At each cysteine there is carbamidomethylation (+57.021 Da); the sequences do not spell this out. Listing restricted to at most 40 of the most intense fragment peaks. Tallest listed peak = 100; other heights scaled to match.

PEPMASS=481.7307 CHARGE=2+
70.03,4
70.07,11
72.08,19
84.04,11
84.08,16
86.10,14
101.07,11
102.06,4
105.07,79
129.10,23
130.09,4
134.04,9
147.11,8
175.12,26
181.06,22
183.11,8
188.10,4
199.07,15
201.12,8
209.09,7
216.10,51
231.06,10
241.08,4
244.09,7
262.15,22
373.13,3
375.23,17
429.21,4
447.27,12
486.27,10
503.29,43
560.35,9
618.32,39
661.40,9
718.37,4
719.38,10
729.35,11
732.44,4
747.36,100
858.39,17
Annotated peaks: 175.12 = y1, 262.15 = y2, 375.23 = y3, 503.29 = y4, 618.32 = y5, 747.36 = y6, 216.10 = b2, 486.27 = y4-NH3, 729.35 = y6-H2O, 858.39 = y7-NH3, 429.21 = y7-H2O^2+, 199.07 = b2-NH3, 188.10 = a2, 183.11 = int LS-H2O, 201.12 = int LS, 244.09 = int DQ, 373.13 = int QED, 84.04 = immonium E-H2O, 86.10 = immonium L/I, 101.07 = immonium Q, 102.06 = immonium E
Possible identities:
1. SQEDQLSR (99%)
Precursor error: +0.4 ppm; Share of listed intensity explained: 62%; Cleavages seen: 6 of 7; Measured neutral mass: 961.447 Da; Order not shown by the fragments: S1-Q2

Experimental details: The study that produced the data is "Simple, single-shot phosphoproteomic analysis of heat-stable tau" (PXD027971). The study's record names Macaca mulatta and Rattus norvegicus. Proteolytic enzyme: trypsin. Note that the instrument was Q Exactive.